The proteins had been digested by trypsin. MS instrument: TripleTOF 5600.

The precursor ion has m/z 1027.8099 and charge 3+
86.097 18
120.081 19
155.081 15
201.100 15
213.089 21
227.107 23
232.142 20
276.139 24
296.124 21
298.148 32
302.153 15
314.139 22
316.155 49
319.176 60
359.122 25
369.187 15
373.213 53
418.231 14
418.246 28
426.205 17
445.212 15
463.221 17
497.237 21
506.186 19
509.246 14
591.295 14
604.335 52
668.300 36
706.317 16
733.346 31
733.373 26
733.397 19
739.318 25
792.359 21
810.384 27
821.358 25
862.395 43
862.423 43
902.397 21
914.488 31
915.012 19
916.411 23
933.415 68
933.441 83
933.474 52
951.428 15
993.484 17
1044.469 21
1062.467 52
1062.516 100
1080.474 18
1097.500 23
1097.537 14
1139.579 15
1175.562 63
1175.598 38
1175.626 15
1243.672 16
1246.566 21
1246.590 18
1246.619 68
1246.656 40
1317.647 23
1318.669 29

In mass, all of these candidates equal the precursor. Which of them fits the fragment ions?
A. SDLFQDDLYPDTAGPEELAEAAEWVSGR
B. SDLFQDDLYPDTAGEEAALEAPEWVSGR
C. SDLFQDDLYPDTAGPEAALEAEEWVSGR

SDLFQDDLYPDTAGPEAALEAEEWVSGR, listed as C.

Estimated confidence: 0.99
Interpreted peaks: 933.441 is y(8), 1246.619 is y(11), 1175.562 is y(10), 319.176 is y(3), 604.335 is y(5), 1062.467 is y(9), 316.155 is b(3), 862.395 is y(7), 418.246 is y(4), 733.373 is y(6), 359.122 is QDD internal, 1317.647 is y(12), 1097.500 is b(9), 916.411 is b(8)-H2O, 314.139 is PDT internal, 1044.469 is y(9)-H2O, 296.124 is PDT-H2O internal, 792.359 is y(15)-NH3²⁺, 232.142 is y(2), 120.081 is Imm-F, 1080.474 is b(9)-NH3, 86.097 is Imm-L/I, 463.221 is b(4), 706.317 is b(6), 302.153 is y(3)-NH3, 445.212 is b(4)-H2O